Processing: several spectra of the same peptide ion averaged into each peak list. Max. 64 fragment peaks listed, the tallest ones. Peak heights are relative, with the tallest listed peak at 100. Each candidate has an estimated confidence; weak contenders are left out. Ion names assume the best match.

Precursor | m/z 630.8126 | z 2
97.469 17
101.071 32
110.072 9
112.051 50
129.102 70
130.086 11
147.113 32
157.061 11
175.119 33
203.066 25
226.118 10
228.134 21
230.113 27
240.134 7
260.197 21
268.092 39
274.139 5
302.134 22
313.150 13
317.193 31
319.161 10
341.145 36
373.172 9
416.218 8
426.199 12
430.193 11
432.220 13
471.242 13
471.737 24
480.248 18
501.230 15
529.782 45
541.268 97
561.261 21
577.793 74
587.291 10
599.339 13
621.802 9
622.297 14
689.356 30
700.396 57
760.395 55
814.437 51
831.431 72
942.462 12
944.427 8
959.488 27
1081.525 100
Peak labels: imm. Q at 101.071, y1 at 175.119, b2 at 203.066, int(VQ) at 228.134, a3 at 274.139, b3 at 302.134, y3 at 317.193, int(KD[+14.0157]D) at 373.172, y8++ at 416.218, b4 at 430.193, y4 at 432.220, y9-H2O++ at 471.242, y9-NH3++ at 471.737, y9++ at 480.248, b5 at 501.230, y10++ at 529.782, y5 at 561.261, y11++ at 587.291, prec-H2O++ at 621.802, prec-NH3++ at 622.297, y6 at 689.356, y7 at 760.395, y8 at 831.431, y9-NH3 at 942.462, b9 at 944.427, y9 at 959.488
Match: SDVQAAKD[+14.0157]DAAR
Certainty: strong, 90%
Not ruled out: SDVQAAK[+14.0157]DDAAR (very weak, 5%)
PTMs: methylation on D8; Theoretical neutral mass: 1259.6106 Da; Matched intensity: 43%; Protein match: Major outer membrane lipoprotein Lpp (lpp, P69776); Protein's organism: Escherichia coli

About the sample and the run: The sample is from Escherichia coli. The spectra were recorded with HCD fragmentation.